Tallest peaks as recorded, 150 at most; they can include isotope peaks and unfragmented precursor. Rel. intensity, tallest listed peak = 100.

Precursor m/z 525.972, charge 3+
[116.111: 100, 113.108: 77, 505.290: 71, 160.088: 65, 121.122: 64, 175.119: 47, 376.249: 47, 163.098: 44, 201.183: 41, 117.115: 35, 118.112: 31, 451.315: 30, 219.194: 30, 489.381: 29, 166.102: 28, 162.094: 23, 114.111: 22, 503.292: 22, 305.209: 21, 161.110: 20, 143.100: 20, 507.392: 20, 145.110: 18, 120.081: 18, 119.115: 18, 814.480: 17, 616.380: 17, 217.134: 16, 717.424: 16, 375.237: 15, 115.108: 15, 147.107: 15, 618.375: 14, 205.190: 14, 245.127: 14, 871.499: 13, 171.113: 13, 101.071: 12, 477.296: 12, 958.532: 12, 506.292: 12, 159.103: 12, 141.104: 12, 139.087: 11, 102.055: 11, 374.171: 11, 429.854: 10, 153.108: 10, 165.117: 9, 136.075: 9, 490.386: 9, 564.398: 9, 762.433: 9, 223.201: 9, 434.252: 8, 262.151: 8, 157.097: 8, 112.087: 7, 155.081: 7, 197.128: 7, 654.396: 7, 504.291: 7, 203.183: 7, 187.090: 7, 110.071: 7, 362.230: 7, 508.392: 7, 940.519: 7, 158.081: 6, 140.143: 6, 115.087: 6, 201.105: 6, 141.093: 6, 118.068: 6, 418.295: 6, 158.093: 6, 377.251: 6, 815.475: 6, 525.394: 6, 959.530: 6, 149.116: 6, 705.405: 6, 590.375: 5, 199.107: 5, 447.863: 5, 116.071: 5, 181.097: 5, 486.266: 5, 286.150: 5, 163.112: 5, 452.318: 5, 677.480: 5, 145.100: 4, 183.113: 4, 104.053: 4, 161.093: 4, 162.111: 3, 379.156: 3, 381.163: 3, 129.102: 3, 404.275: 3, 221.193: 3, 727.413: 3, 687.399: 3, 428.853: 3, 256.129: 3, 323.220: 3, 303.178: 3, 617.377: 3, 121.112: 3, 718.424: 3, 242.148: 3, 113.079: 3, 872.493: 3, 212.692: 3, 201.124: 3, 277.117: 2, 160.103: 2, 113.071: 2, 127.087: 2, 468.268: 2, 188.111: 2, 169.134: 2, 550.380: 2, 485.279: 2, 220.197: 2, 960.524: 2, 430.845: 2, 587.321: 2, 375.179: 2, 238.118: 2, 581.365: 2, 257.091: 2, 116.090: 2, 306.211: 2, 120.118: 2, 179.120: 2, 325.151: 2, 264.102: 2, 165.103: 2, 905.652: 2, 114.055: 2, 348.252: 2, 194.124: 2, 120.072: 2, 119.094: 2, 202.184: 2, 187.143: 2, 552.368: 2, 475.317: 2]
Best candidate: [iTRAQ8plex]-AEISGPTLQISR
Estimated confidence: 0.99
Not ruled out: none
PTMs: an iTRAQ 8-plex tag on the N-terminus
Formula: C61[13C]7H118N19[15N]O22
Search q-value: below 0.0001
Interpreted peaks:
116.111,reporter ion
113.108,reporter ion
505.290,b(2)
121.122,reporter ion
175.119,y(1)
376.249,b(1)
117.115,reporter ion
118.112,reporter ion
114.111,reporter ion
503.292,y(4)
119.115,reporter ion
814.480,y(7)
616.380,y(5)
717.424,y(6)
375.237,y(3)
115.108,reporter ion
618.375,b(3)
245.127,y(2)-NH3
871.499,y(8)
101.071,immonium Q
477.296,a(2)
958.532,y(9)
506.292,b(2) iso1
102.055,immonium E
762.433,b(5)
262.151,y(2)
112.087,immonium R-NH3
504.291,y(4) iso1
940.519,y(9)-H2O
158.093,y(1)-NH3
377.251,b(1) iso1
959.530,y(9) iso1
705.405,b(4)
590.375,a(3)
486.266,y(4)-NH3
687.399,b(4)-H2O
256.129,internal GPT
617.377,y(5) iso1
121.112,reporter ion
718.424,y(6) iso1
485.279,y(4)-H2O
238.118,internal GPT-H2O
120.118,reporter ion
348.252,a(1)

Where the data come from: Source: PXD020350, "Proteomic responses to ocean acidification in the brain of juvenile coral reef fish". This sample is of Acanthochromis polyacanthus origin. Sample details: material: whole brain; time: juvenile, 5 weeks old; extract: protein, tryptic peptides, SCX fractionated; mixed channels: control and elevated CO2 (short-term, long-term, inter-generational) for sensitive and tolerant parental phenotypes. Digestion protease: trypsin. The instrument used was Q Exactive HF.